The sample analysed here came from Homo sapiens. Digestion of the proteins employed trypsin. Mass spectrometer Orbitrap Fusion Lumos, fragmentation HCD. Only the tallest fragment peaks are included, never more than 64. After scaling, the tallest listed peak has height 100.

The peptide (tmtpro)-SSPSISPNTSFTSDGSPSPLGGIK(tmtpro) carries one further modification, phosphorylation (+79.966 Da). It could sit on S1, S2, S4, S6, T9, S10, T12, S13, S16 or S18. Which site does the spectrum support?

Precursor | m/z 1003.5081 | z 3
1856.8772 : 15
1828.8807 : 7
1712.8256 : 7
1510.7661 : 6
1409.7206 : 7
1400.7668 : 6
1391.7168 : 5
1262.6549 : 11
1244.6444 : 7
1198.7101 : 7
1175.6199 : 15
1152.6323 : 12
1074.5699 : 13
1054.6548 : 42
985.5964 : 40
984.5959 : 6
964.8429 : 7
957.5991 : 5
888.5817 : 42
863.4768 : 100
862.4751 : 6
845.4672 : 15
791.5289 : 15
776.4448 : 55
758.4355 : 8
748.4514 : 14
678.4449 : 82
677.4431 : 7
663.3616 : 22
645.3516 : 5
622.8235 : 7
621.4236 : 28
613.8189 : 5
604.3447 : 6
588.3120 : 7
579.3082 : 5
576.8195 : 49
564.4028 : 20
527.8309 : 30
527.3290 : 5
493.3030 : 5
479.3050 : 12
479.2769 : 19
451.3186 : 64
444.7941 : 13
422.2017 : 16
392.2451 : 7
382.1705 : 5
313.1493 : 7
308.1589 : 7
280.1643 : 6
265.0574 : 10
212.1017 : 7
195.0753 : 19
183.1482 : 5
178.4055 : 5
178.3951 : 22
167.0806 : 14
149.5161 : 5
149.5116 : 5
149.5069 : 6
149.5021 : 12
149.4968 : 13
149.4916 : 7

The site is S18: (tmtpro)-SSPSISPNTSFTSDGSPS(ph)PLGGIK(tmtpro). y8^2+ at 576.8195, y8 at 1152.6323 and b16 at 1856.8772 will fit S18 but will not fit S16. Modification at S18 explains y8^2+ at 576.8195, y8 at 1152.6323 and b16 at 1856.8772; modification at S13 does not. A modification at S18 accounts for y8^2+ at 576.8195, y8 at 1152.6323 and b16 at 1856.8772, whereas one at T12 does not.

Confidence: high, 99%
Ion assignments: 451.3186 = y1; 564.4028 = y2; 621.4236 = y3; 678.4449 = y4; 791.5289 = y5; 888.5817 = y6; 444.7941 = y6^2+; 1152.6323 = y8; 576.8195 = y8^2+; 392.2451 = b1; 479.2769 = b2; 663.3616 = b4; 776.4448 = b5; 863.4768 = b6; 1074.5699 = b8; 1175.6199 = b9; 1262.6549 = b10; 1409.7206 = b11; 1510.7661 = b12; 1712.8256 = b14; 1856.8772 = b16; 957.5991 = y7-98; 479.3050 = y7-98^2+; 1054.6548 = y8-98; 527.8309 = y8-98^2+; 1198.7101 = y10-98; 1400.7668 = y12-98; 645.3516 = b4-18; 758.4355 = b5-18; 845.4672 = b6-18; 1244.6444 = b10-18; 1391.7168 = b11-18; 748.4514 = a5; 1828.8807 = a16; 212.1017 = internal-PN; 265.0574 = internal-PS(ph); 313.1493 = internal-PNT